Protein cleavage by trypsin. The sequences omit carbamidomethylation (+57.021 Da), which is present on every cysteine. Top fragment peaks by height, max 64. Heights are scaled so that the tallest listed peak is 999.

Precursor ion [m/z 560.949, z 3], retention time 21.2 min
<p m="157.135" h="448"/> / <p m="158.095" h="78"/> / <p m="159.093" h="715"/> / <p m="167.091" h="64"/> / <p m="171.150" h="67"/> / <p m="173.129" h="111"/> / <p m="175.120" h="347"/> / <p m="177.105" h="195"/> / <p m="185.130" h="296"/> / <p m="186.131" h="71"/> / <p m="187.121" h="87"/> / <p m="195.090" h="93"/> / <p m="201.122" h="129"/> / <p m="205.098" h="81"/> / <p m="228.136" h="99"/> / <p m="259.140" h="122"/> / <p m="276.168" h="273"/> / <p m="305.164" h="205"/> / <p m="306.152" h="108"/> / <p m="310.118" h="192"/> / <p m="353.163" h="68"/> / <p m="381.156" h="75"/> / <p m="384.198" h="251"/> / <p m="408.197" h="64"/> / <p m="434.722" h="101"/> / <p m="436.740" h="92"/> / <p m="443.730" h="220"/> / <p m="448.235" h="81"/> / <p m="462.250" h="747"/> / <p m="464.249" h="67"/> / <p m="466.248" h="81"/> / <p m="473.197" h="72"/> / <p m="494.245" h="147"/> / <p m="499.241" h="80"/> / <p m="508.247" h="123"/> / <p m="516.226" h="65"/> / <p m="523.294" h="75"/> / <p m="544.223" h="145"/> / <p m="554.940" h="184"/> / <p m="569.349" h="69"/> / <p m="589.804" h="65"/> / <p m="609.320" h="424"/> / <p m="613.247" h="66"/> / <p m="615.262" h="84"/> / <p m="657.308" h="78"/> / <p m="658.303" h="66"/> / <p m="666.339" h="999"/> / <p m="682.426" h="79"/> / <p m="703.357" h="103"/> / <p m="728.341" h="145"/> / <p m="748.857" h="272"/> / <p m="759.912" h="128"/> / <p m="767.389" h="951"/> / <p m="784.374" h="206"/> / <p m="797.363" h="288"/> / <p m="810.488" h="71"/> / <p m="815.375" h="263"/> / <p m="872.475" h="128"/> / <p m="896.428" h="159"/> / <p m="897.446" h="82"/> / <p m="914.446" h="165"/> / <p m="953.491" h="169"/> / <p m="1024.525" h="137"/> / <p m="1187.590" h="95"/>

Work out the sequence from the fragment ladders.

The neutral mass of the precursor (m/z 560.949, 3+) is 1679.825 Da.

Reading the y ions from the C-terminus, with water plus a proton (19.018) as the start:
y1 175.120: +156.102 = R
y2 276.168: +101.048 = T
y3 462.250: +186.082 = W
y4 609.320: +147.070 = F
y5 666.339: +57.019 = G
y6 767.389: +101.050 = T
y8 953.491: +186.102 = possibly S + V (order not shown)
y9 1024.525: +71.034 = A
y10 1187.590: +163.065 = Y
The last y ion falls 493.24 short of MH+, which corresponds to a gap, left open

Reading from the N-terminal end, the b series starts at a proton (1.007):
b2 185.130: +184.123 = possibly A + L/I (order not shown)
b? 494.245: +309.115 = a gap, left open
b? 657.308: +163.063 = Y
b? 728.341: +71.033 = A
b? 815.375: +87.034 = S
b? 914.446: +99.071 = V

That gives [184.123][309.115]YASVTGFWTR; these steps do not settle the rest.

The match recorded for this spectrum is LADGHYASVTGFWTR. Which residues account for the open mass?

184.123 = LA (calculated 184.121)
309.115 = DGH (calculated 309.107)
Whole peptide: calculated 1679.806 Da, measured 1679.825.

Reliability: 90%
Fragment ions:
157.135,a2
158.095,y1-NH3
159.093,imm. W
175.120,y1
177.105,internal-GF-CO
185.130,b2
186.131,b2 M+1
195.090,internal-GH
205.098,internal-GF
259.140,y2-NH3
276.168,y2
305.164,y4^2+
310.118,internal-DGH
381.156,internal-ADGH
384.198,y6^2+
408.197,b8^2+
462.250,y3
494.245,b5
499.241,b10-H2O^2+
508.247,b10^2+
554.940,parent-H2O^3+
609.320,y4
657.308,b6
666.339,y5
728.341,b7
748.857,y13^2+
767.389,y6
784.374,y14^2+
797.363,b8-H2O
815.375,b8
896.428,b9-H2O
914.446,b9
953.491,y8
1024.525,y9
1187.590,y10